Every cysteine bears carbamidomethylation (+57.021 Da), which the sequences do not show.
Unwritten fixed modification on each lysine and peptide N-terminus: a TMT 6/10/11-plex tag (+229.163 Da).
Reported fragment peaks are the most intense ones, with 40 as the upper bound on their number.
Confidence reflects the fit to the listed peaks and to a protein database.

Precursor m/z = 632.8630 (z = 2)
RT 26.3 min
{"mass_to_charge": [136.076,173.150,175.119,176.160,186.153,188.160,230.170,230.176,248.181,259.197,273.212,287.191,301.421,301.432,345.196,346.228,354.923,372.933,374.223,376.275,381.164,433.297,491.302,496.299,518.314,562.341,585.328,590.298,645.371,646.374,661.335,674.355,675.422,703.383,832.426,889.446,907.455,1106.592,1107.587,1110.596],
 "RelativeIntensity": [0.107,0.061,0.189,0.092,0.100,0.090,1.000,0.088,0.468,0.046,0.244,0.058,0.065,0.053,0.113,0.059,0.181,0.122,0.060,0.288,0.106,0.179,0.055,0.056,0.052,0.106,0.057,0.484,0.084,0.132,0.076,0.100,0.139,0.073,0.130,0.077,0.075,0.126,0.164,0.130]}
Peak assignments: 376.275 = y1, 491.302 = y2, 345.196 = b1, 661.335 = b4, 889.446 = b6, 230.170 = intact tag
Match: DTTNLDK, fairly high
Mods: only the fixed ones; Molecular formula: C48[13C]8H95N11[15N]2O19; Observed mass: 1263.711 Da

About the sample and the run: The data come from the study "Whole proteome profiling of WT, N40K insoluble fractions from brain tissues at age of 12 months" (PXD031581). The biological material was derived from Mus musculus. Sample details: run type: fraction series; material: hippocampus; time: 12 months of age; extract: RIPA-insoluble fraction (8 M urea, 2% SDS); tmt mix: wild type and N40K transgenic; fraction: 30. The digestion used trypsin. The instrument in this experiment was Q Exactive HF; ions were fragmented by HCD.